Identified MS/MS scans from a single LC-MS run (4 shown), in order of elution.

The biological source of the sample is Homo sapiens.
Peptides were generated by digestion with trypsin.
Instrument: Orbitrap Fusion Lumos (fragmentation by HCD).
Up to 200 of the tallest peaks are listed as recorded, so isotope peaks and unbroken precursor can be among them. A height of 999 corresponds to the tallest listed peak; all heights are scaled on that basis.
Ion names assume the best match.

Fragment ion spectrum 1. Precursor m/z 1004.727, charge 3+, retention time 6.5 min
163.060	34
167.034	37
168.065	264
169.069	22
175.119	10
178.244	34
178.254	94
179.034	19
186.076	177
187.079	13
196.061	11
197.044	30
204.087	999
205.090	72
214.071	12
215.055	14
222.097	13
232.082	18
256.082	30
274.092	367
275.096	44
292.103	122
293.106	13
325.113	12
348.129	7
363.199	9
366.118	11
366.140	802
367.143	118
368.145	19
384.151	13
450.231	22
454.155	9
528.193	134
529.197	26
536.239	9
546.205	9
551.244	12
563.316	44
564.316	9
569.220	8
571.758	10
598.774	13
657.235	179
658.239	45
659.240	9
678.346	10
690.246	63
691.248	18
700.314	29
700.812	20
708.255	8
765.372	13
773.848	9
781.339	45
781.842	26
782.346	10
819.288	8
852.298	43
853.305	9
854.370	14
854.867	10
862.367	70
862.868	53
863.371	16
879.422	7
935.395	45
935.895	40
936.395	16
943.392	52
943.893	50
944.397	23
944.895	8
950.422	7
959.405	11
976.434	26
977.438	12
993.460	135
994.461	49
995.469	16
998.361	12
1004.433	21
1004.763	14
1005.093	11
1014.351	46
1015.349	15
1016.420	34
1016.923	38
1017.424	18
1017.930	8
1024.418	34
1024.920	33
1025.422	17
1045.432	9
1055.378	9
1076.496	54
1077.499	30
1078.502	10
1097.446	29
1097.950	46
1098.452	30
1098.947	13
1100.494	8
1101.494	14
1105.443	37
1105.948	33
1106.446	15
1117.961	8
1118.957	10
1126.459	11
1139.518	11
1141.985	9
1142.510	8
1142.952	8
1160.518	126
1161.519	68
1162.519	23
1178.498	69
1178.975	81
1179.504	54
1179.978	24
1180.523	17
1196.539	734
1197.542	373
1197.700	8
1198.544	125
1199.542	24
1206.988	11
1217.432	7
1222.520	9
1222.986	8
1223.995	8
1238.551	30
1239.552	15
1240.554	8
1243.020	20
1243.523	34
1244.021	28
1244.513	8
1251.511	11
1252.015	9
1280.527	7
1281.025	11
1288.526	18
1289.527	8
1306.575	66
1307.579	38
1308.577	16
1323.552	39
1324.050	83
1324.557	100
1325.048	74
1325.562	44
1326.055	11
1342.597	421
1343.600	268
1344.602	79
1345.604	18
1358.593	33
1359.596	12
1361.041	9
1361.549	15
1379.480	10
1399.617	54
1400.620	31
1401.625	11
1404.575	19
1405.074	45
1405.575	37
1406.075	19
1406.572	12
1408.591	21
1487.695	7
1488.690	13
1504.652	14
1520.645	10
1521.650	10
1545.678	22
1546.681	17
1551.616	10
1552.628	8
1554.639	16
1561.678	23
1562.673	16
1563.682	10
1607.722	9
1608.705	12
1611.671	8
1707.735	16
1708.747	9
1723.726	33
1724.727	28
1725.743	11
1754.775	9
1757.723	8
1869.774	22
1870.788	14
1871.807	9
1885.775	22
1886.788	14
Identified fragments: 175.119: y1 +R, 450.231: y4 +SST, 563.316: y5 +I, 765.372: y7 +SD, 168.065: HexNAc-2H2O, 186.076: HexNAc-H2O, 204.087: HexNAc, 274.092: NeuAc-H2O, 292.103: NeuAc, 366.140: HexHexNAc, 528.193: Hex2HexNAc, 598.774: Y1++, 657.235: HexHexNAcNeuAc, 700.314: Y2++, 781.339: Y3++, 862.367: Y4++, 943.392: Y5++, 993.460: Y0, 1196.539: Y1, 1342.597: Y1+Fuc, 1399.617: Y2, 1545.678: Y2+Fuc, 1561.678: Y3, 1723.726: Y4, 1885.775: Y5, 169.069: HexNAc-2H2O isotope, 187.079: HexNAc-H2O isotope, 205.090: HexNAc isotope, 275.096: NeuAc-H2O isotope, 293.106: NeuAc isotope, 367.143: HexHexNAc isotope, 368.145: HexHexNAc 2nd isotope, 529.197: Hex2HexNAc isotope, 564.316: y5 isotope, 658.239: HexHexNAcNeuAc isotope, 659.240: HexHexNAcNeuAc 2nd isotope, 700.812: Y2++ isotope, 781.842: Y3++ isotope, 782.346: Y3++ 2nd isotope, 862.868: Y4++ isotope, 863.371: Y4++ 2nd isotope, 943.893: Y5++ isotope, 944.397: Y5++ 2nd isotope, 944.895: Y5++ 3rd isotope, 994.461: Y0 isotope, 995.469: Y0 2nd isotope, 1197.542: Y1 isotope, 1198.544: Y1 2nd isotope, 1199.542: Y1 3rd isotope, 1343.600: Y1+Fuc isotope, 1344.602: Y1+Fuc 2nd isotope, 1345.604: Y1+Fuc 3rd isotope, 1400.620: Y2 isotope, 1401.625: Y2 2nd isotope, 1546.681: Y2+Fuc isotope, 1562.673: Y3 isotope, 1563.682: Y3 2nd isotope, 1724.727: Y4 isotope, 1725.743: Y4 2nd isotope, 1886.788: Y5 isotope
Top hit: N(HexNAc3Hex6Fuc1NeuAc1)NSDISSTR - fairly high
Calculated mass: 3011.1607 Da
Cleavages seen: 4 of 8
Protein match: Immunoglobulin heavy constant mu (IGHM, P01871)
Precursor neutral mass: 3011.159 Da

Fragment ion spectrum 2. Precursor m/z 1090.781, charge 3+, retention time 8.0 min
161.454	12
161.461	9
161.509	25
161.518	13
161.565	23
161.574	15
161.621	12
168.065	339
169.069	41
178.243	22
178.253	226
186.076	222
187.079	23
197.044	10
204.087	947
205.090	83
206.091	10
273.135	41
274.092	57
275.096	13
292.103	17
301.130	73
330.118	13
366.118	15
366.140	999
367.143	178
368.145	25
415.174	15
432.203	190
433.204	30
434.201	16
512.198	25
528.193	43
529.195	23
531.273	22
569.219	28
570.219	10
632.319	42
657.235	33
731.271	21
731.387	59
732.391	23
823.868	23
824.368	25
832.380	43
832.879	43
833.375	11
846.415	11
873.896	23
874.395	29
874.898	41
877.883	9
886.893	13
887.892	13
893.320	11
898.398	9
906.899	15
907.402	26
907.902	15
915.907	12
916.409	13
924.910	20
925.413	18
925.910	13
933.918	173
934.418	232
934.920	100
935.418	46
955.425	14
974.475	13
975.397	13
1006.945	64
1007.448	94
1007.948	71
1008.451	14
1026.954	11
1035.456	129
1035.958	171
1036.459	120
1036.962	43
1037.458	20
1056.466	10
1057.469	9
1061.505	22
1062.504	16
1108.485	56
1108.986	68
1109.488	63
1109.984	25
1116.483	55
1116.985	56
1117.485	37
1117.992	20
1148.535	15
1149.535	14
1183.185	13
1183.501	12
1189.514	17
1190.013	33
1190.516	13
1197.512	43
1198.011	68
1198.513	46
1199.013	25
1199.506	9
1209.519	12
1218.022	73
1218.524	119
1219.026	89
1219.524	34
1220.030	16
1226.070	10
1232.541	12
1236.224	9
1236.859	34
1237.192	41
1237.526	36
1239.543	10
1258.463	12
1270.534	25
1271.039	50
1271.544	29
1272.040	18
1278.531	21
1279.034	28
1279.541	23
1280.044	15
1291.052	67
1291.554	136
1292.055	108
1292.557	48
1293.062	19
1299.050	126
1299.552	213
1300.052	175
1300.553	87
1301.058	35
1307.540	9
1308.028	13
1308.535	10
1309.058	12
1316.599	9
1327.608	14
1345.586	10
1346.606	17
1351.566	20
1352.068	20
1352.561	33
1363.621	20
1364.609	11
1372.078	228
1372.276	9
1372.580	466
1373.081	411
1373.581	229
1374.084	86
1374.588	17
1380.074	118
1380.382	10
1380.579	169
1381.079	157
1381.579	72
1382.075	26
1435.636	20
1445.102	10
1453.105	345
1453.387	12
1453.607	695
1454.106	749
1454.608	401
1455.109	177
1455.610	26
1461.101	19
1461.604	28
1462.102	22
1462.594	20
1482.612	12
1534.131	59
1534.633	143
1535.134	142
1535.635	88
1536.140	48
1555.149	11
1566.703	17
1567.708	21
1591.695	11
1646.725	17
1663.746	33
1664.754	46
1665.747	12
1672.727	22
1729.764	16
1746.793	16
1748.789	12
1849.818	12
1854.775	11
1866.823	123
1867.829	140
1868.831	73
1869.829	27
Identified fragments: 432.203: y3 +PC(cam)R, 531.273: y4 +V, 632.319: y5 +T, 731.387: y6 +V, 846.415: y7 +D, 974.475: y8 +Q, 1061.505: y9 +S, 1148.535: y10 +S, 1363.621: y12 +TN, 301.130: b2 +HY, 415.174: y3-NH3, 1346.606: y12-NH3, 273.135: a2, 168.065: HexNAc-2H2O, 186.076: HexNAc-H2O, 204.087: HexNAc, 366.140: HexHexNAc, 512.198: HexHexNAcFuc, 528.193: Hex2HexNAc, 832.380: Y0++, 933.918: Y1++, 1006.945: Y1+Fuc++, 1035.456: Y2++, 1108.485: Y2+Fuc++, 1116.483: Y3++, 1197.512: Y4++, 1278.531: Y5++, 1663.746: Y0, 1866.823: Y1, 169.069: HexNAc-2H2O isotope, 187.079: HexNAc-H2O isotope, 205.090: HexNAc isotope, 206.091: HexNAc 2nd isotope, 367.143: HexHexNAc isotope, 368.145: HexHexNAc 2nd isotope, 433.204: y3 isotope, 529.195: Hex2HexNAc isotope, 732.391: y6 isotope, 832.879: Y0++ isotope, 833.375: Y0++ 2nd isotope, 934.418: Y1++ isotope, 934.920: Y1++ 2nd isotope, 935.418: Y1++ 3rd isotope, 1007.448: Y1+Fuc++ isotope, 1007.948: Y1+Fuc++ 2nd isotope, 1008.451: Y1+Fuc++ 3rd isotope, 1035.958: Y2++ isotope, 1036.459: Y2++ 2nd isotope, 1036.962: Y2++ 3rd isotope, 1062.504: y9 isotope, 1108.986: Y2+Fuc++ isotope, 1109.488: Y2+Fuc++ 2nd isotope, 1109.984: Y2+Fuc++ 3rd isotope, 1116.985: Y3++ isotope, 1117.485: Y3++ 2nd isotope, 1117.992: Y3++ 3rd isotope, 1149.535: y10 isotope, 1198.011: Y4++ isotope, 1198.513: Y4++ 2nd isotope, 1199.013: Y4++ 3rd isotope, 1279.034: Y5++ isotope, 1279.541: Y5++ 2nd isotope, 1280.044: Y5++ 3rd isotope, 1664.754: Y0 isotope, 1665.747: Y0 2nd isotope, 1867.829: Y1 isotope, 1868.831: Y1 2nd isotope, 1869.829: Y1 3rd isotope
Top hit: HYTNSSQDVTVPC(cam)R, glycosylated (about 1607 Da of glycan, composition uncertain) - fairly high
Precursor neutral mass: 3269.321 Da

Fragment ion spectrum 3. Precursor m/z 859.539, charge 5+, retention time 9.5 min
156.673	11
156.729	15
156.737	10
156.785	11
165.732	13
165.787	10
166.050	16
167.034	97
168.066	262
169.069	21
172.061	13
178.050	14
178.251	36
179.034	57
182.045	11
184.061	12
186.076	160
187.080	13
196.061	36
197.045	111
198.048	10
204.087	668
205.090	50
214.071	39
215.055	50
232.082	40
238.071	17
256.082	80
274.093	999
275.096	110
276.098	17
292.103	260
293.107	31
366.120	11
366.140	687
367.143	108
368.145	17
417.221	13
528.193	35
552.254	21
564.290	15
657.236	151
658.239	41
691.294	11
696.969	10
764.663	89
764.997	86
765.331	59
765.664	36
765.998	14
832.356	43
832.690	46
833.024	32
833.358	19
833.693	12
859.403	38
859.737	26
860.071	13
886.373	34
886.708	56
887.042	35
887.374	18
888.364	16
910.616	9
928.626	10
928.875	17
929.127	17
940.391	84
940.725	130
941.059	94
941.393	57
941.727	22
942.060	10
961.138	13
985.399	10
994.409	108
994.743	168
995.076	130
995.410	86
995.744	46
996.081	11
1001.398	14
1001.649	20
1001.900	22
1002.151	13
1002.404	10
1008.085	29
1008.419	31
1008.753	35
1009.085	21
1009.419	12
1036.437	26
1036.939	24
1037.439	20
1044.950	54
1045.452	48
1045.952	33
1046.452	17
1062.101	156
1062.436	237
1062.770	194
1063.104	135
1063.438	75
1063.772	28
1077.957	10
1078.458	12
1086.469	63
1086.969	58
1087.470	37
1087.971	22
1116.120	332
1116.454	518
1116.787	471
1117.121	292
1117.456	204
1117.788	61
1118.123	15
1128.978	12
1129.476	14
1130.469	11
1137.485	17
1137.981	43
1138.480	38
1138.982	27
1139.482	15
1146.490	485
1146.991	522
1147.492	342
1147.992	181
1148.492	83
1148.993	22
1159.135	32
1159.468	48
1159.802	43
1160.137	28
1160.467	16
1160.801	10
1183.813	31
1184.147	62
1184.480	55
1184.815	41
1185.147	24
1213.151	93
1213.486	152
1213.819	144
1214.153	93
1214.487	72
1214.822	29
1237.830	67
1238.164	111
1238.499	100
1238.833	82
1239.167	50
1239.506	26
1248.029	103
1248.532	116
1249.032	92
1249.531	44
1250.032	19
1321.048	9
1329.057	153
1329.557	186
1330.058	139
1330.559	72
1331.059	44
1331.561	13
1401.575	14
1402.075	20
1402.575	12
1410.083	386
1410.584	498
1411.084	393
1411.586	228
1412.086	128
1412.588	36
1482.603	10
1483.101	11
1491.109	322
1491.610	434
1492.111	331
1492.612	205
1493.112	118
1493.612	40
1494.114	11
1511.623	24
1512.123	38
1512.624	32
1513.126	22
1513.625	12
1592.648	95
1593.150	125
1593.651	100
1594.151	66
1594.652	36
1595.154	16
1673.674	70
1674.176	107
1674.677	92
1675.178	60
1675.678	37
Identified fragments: 417.221: y4, 564.290: y5 +F, 985.399: y8 +C(cam)TC(cam), 552.254: b4, 1086.469: b9-H2O, 168.066: HexNAc-2H2O, 186.076: HexNAc-H2O, 204.087: HexNAc, 274.093: NeuAc-H2O, 292.103: NeuAc, 366.140: HexHexNAc, 528.193: Hex2HexNAc, 657.236: HexHexNAcNeuAc, 696.969: Y0+++, 764.663: Y1+++, 832.356: Y2+++, 886.373: Y3+++, 940.391: Y4+++, 994.409: Y5+++, 1044.950: Y0++, 1146.490: Y1++, 1248.029: Y2++, 1329.057: Y3++, 1410.083: Y4++, 1491.109: Y5++, 169.069: HexNAc-2H2O isotope, 187.080: HexNAc-H2O isotope, 205.090: HexNAc isotope, 275.096: NeuAc-H2O isotope, 276.098: NeuAc-H2O 2nd isotope, 293.107: NeuAc isotope, 367.143: HexHexNAc isotope, 368.145: HexHexNAc 2nd isotope, 658.239: HexHexNAcNeuAc isotope, 764.997: Y1+++ isotope, 765.331: Y1+++ 2nd isotope, 765.664: Y1+++ 3rd isotope, 832.690: Y2+++ isotope, 833.024: Y2+++ 2nd isotope, 833.358: Y2+++ 3rd isotope, 886.708: Y3+++ isotope, 887.042: Y3+++ 2nd isotope, 887.374: Y3+++ 3rd isotope, 940.725: Y4+++ isotope, 941.059: Y4+++ 2nd isotope, 941.393: Y4+++ 3rd isotope, 994.743: Y5+++ isotope, 995.076: Y5+++ 2nd isotope, 995.410: Y5+++ 3rd isotope, 1045.452: Y0++ isotope, 1045.952: Y0++ 2nd isotope, 1046.452: Y0++ 3rd isotope, 1087.470: b9-H2O isotope, 1146.991: Y1++ isotope, 1147.492: Y1++ 2nd isotope, 1147.992: Y1++ 3rd isotope, 1248.532: Y2++ isotope, 1249.032: Y2++ 2nd isotope, 1249.531: Y2++ 3rd isotope, 1329.557: Y3++ isotope, 1330.058: Y3++ 2nd isotope, 1330.559: Y3++ 3rd isotope, 1410.584: Y4++ isotope, 1411.084: Y4++ 2nd isotope, 1411.586: Y4++ 3rd isotope, 1491.610: Y5++ isotope, 1492.111: Y5++ 2nd isotope, 1492.612: Y5++ 3rd isotope
Top hit: RHEEGHMLN(HexNAc4Hex5NeuAc2)C(cam)TC(cam)FGQGR - fairly high
Calculated mass: 4292.6561 Da
Cleavages seen: 4 of 16
Protein match: Fibronectin (FN1, P02751)
Precursor neutral mass: 4292.659 Da

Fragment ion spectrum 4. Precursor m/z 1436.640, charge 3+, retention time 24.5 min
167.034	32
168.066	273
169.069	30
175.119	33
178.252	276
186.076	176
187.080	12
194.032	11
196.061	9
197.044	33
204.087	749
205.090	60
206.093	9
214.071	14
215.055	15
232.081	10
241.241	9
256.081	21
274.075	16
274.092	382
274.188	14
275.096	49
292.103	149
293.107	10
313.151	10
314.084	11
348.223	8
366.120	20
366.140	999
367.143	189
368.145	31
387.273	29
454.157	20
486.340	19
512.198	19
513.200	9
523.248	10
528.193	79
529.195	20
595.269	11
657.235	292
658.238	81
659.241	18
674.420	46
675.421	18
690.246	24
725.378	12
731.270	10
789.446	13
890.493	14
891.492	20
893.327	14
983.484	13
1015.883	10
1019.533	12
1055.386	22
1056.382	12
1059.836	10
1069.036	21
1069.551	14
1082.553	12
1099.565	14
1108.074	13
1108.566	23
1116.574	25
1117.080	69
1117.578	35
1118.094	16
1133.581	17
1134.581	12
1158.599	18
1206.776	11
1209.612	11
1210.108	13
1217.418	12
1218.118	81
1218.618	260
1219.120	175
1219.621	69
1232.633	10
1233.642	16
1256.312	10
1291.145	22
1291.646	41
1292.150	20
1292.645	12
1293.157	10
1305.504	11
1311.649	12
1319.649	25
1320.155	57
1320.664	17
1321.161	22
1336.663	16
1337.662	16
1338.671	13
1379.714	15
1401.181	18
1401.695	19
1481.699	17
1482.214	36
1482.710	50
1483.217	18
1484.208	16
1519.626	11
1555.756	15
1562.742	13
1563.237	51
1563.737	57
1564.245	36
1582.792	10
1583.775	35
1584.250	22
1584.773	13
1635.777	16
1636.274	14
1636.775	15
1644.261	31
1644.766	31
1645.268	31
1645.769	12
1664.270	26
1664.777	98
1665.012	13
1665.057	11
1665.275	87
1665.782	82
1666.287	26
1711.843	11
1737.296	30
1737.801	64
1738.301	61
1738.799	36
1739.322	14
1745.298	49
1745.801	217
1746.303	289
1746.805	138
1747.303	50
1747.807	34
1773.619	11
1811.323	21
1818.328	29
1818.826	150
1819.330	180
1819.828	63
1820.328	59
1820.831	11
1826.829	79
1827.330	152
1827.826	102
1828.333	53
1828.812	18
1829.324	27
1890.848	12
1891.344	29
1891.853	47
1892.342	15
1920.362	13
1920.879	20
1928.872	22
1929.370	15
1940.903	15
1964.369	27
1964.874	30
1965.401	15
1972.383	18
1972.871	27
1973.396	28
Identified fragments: 175.119: y1 +R, 274.188: y2 +V, 387.273: y3 +L, 486.340: y4 +V, 674.420: y6 +ST, 789.446: y7 +D, 890.493: y8 +T, 1019.533: y9 +E, 1133.581: y10 +N, 1379.714: y12 +FV, 725.378: b7, 595.269: b6-NH3, 983.484: b9-NH3, 1082.553: b10-NH3, 168.066: HexNAc-2H2O, 186.076: HexNAc-H2O, 204.087: HexNAc, 274.092: NeuAc-H2O, 292.103: NeuAc, 366.140: HexHexNAc, 528.193: Hex2HexNAc, 657.235: HexHexNAcNeuAc, 1218.118: Y1++, 1319.649: Y2++, 1481.699: Y4++, 1562.742: Y5++, 313.151: int(PTN), 169.069: HexNAc-2H2O isotope, 187.080: HexNAc-H2O isotope, 205.090: HexNAc isotope, 206.093: HexNAc 2nd isotope, 275.096: NeuAc-H2O isotope, 293.107: NeuAc isotope, 367.143: HexHexNAc isotope, 368.145: HexHexNAc 2nd isotope, 529.195: Hex2HexNAc isotope, 658.238: HexHexNAcNeuAc isotope, 659.241: HexHexNAcNeuAc 2nd isotope, 675.421: y6 isotope, 1134.581: y10 isotope, 1320.155: Y2++ isotope, 1320.664: Y2++ 2nd isotope, 1321.161: Y2++ 3rd isotope
Top hit: LDAPTNLQFVNETDSTVLVR carrying about 2076 Da of N-glycan of unsettled composition - fairly high
Precursor neutral mass: 4306.898 Da